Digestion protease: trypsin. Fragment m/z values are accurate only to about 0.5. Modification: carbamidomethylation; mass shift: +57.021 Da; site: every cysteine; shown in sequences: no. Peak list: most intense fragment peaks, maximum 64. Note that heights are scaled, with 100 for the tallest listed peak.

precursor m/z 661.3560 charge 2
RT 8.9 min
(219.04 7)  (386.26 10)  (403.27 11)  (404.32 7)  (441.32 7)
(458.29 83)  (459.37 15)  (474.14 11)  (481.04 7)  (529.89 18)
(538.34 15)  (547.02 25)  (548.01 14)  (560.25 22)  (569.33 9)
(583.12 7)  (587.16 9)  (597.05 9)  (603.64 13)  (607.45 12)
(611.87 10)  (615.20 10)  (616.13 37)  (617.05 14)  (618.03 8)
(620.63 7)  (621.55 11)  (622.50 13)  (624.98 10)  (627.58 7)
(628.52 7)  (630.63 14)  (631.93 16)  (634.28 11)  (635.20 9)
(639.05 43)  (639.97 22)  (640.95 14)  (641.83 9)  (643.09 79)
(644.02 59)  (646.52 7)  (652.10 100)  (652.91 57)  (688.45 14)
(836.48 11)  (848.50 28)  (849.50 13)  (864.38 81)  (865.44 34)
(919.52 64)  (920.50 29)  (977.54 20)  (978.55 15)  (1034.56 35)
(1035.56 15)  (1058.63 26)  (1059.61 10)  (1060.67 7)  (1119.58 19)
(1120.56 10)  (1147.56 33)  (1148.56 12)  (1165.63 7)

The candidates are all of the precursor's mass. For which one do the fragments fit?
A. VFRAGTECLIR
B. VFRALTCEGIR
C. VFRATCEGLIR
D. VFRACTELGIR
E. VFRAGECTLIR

Candidate D: VFRACTELGIR. Matched fragment ions of the b and y series: 9 for A, 12 for B, 11 for C, 14 for D and 8 for E.

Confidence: secure, 99%
Peak labels:
386.26: b3-17
403.27: b3
441.32: y4-17
458.29: y4
459.37: y4+i
538.34: y9^2
611.87: y10^2
634.28: b5
652.10: prec-18^2
688.45: y6
836.48: a7
848.50: y7
849.50: y7+i
864.38: b7
865.44: b7+i
919.52: y8
920.50: y8+i
977.54: b8
978.55: b8+i
1034.56: b9
1035.56: b9+i
1058.63: y9-17
1059.61: y9-17+i
1147.56: b10
1148.56: b10+i